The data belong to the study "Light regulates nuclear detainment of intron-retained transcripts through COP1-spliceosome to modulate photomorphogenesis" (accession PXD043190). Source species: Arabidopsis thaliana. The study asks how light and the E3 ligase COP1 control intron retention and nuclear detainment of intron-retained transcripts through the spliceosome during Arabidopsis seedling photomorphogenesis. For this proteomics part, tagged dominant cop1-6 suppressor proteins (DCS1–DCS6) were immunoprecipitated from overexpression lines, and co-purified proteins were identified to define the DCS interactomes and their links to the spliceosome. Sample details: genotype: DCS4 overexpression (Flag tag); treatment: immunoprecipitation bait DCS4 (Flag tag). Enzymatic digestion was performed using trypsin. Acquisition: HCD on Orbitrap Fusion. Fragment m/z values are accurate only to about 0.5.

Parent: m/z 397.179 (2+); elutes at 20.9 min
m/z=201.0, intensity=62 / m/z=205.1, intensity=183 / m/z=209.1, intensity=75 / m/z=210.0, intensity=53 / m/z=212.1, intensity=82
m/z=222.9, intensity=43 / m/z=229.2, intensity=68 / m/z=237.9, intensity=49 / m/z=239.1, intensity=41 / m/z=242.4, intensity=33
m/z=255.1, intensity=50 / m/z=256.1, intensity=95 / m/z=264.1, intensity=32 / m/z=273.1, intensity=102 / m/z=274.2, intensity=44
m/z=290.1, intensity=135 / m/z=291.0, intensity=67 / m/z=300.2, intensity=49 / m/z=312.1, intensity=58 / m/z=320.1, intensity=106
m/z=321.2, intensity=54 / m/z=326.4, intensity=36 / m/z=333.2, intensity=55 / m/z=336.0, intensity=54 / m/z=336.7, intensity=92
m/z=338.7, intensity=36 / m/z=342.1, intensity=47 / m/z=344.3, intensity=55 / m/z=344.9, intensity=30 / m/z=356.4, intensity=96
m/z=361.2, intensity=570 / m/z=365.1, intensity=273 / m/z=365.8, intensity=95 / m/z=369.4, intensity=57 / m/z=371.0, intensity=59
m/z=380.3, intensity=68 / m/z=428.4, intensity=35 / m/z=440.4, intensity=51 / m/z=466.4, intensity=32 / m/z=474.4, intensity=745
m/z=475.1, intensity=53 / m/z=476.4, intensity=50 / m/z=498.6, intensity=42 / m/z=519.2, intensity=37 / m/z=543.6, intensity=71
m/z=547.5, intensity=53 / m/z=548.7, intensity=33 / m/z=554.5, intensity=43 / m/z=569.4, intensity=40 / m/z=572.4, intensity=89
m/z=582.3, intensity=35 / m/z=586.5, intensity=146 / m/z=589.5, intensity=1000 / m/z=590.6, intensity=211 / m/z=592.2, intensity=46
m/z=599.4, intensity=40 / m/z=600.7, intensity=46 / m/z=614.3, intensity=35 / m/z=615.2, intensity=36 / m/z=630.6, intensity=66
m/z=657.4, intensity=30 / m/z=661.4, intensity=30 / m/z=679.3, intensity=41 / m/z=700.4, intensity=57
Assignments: 290.1 = y2+, 361.2 = y3+, 474.4 = y4+, 589.5 = y5+, 205.1 = b2+, 320.1 = b3+, 273.1 = y2-NH3+, 590.6 = y5+ isotope
Shortlist:
  GM(ox)DLADR [probable, 90%]
Mods: oxidation on M2 | Backbone bonds with an ion: 4 of 6 | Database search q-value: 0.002